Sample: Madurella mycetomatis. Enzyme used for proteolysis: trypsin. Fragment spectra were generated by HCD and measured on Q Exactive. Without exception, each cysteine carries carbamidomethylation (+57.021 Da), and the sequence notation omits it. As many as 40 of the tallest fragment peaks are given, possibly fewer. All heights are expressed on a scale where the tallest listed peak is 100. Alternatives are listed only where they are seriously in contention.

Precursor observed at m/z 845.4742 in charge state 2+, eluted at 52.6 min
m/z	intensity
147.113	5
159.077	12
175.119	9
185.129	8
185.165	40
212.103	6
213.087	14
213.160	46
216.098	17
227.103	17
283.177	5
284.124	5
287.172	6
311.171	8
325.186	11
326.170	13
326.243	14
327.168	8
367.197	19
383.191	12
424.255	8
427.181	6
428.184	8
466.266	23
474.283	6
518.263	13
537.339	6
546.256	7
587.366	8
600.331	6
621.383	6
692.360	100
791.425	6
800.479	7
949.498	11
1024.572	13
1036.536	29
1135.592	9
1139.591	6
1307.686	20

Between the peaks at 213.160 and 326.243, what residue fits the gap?
Spacing 113.083 -> leucine or isoleucine (L/I), residue mass 113.084.

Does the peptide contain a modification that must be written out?
No, none.

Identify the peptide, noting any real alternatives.
VILAGTVSGTVPEVGYK, 99%

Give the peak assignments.
| m/z | ion |
|---|---|
| 692.36 | y6 |
| 213.16 | b2 |
| 185.17 | a2 |
| 1036.54 | y10 |
| 466.27 | y4 |
| 367.20 | y3 |
| 227.10 | int PE |
| 326.24 | b3 |
| 326.17 | int VPE |
| 383.19 | int PEVG |
| 159.08 | int GT |
| 949.50 | y9 |
| 1135.59 | y11 |
| 185.13 | int LA |
| 546.26 | int PEVGY |
| 791.43 | y7 |
| 537.34 | b6-H2O |
| 147.11 | y1 |

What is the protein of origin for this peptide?
Fatty acid synthase subunit beta (MMYC01_208574, A0A175W241), residues 539 to 555.

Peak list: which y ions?
y1, y3, y4, y6, y7, y9, y10 and y11.

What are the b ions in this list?
b2 and b3.

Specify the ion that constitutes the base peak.
m/z 692.360 is labelled y6, which refers to the last 6 residues (PEVGYK), charge 1+.